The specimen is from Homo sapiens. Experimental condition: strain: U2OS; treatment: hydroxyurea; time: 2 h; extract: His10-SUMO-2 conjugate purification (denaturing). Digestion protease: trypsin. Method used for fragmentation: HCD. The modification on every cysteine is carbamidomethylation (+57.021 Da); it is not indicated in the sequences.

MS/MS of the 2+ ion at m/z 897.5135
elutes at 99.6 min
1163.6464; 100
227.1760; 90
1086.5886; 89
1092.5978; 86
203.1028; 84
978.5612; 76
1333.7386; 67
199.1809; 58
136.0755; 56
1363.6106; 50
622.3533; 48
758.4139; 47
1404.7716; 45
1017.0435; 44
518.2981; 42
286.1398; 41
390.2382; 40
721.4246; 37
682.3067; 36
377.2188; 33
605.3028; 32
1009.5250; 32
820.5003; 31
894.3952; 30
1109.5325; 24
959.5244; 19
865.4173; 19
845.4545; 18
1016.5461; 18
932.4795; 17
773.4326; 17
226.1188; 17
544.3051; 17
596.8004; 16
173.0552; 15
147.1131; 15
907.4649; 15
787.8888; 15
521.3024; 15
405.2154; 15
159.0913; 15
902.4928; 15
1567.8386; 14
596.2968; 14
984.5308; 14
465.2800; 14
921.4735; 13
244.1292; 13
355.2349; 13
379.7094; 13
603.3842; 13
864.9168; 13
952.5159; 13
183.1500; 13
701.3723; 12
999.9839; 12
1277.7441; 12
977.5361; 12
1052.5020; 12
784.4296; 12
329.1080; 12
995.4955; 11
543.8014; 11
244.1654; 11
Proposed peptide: ILYAGLANGTVVTFNIK 0.99
Mods: none
Molecular formula: C84H136N20O23
Calculated monoisotopic mass: 1793.0087 Da
Matched intensity: 45%
Bond coverage: 12 of 16
Species: Homo sapiens
Peak annotations:
1163.6464; 100 "y11"
227.1760; 90 "b2"
1086.5886; 89 "unassigned"
1092.5978; 86 "y10"
203.1028; 84 "unassigned"
978.5612; 76 "y9"
1333.7386; 67 "y13"
199.1809; 58 "a2"
136.0755; 56 "immonium Y"
1363.6106; 50 "unassigned"
622.3533; 48 "y5"
758.4139; 47 "unassigned"
1404.7716; 45 "y14"
1017.0435; 44 "unassigned"
518.2981; 42 "b5"
286.1398; 41 "unassigned"
390.2382; 40 "b3"
721.4246; 37 "y6"
682.3067; 36 "unassigned"
377.2188; 33 "unassigned"
605.3028; 32 "unassigned"
1009.5250; 32 "unassigned"
820.5003; 31 "y7"
894.3952; 30 "unassigned"
1109.5325; 24 "unassigned"
959.5244; 19 "unassigned"
865.4173; 19 "unassigned"
845.4545; 18 "unassigned"
1016.5461; 18 "unassigned"
932.4795; 17 "unassigned"
773.4326; 17 "unassigned"
226.1188; 17 "unassigned"
544.3051; 17 "unassigned"
596.8004; 16 "unassigned"
173.0552; 15 "unassigned"
147.1131; 15 "y1"
907.4649; 15 "unassigned"
787.8888; 15 "unassigned"
521.3024; 15 "y4"
405.2154; 15 "internal LYAG"
159.0913; 15 "unassigned"
902.4928; 15 "unassigned"
1567.8386; 14 "y15"
596.2968; 14 "unassigned"
984.5308; 14 "unassigned"
465.2800; 14 "unassigned"
921.4735; 13 "unassigned"
244.1292; 13 "unassigned"
355.2349; 13 "unassigned"
379.7094; 13 "unassigned"
603.3842; 13 "unassigned"
864.9168; 13 "unassigned"
952.5159; 13 "unassigned"
183.1500; 13 "unassigned"
701.3723; 12 "unassigned"
999.9839; 12 "unassigned"
1277.7441; 12 "unassigned"
977.5361; 12 "unassigned"
1052.5020; 12 "unassigned"
784.4296; 12 "y15++"
329.1080; 12 "unassigned"
995.4955; 11 "unassigned"
543.8014; 11 "unassigned"
244.1654; 11 "unassigned"